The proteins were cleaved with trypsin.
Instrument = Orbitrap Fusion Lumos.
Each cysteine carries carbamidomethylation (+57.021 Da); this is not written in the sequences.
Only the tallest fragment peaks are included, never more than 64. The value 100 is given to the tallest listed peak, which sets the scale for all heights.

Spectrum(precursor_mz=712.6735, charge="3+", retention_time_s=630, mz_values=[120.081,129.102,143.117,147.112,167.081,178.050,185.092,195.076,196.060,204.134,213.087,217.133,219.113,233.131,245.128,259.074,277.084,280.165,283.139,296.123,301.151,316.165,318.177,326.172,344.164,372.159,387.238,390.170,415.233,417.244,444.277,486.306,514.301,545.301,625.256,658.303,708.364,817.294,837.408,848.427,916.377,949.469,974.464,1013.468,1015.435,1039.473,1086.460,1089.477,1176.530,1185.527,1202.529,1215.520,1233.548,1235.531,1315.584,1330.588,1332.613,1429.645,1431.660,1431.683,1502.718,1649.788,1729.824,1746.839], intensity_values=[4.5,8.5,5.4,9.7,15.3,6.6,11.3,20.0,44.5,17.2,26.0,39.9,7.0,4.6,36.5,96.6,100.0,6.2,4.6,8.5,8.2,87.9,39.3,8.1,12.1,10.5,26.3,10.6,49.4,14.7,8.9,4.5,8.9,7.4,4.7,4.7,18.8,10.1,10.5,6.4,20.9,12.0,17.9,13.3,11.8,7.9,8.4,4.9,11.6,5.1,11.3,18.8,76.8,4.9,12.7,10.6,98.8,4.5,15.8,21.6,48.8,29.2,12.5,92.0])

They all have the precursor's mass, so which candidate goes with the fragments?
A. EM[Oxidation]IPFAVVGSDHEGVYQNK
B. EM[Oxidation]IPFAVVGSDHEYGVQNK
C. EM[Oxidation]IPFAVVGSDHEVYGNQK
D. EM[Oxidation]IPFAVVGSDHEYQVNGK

Answer: D
Matched ions (b and y): 15 for A, 15 for B, 14 for C and 17 for D.

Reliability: very high, 99%
Ion assignments:
* 277.08 = b2
* 1332.61 = y12
* 259.07 = b2-H2O
* 1746.84 = y16
* 316.17 = int PFA
* 1233.55 = y11
* 415.23 = int PFAV
* 1502.72 = y14
* 217.13 = int PF-CO
* 318.18 = y3
* 245.13 = int PF
* 1649.79 = y15
* 213.09 = b2-CH4SO
* 1431.68 = y13
* 708.36 = y6
* 974.46 = y8
* 204.13 = y2
* 417.24 = y4
* 1315.58 = y12-NH3
* 1729.82 = y16-NH3
* 1176.53 = y10
* 390.17 = b3
* 837.41 = y7
* 372.16 = b3-H2O
* 147.11 = y1
* 514.30 = int PFAVV
* 129.10 = y1-H2O
* 301.15 = y3-NH3
* 326.17 = b3-CH4SO
* 545.30 = y5
* 219.11 = int FA
* 658.30 = y12-NH3++
* 120.08 = imm(F)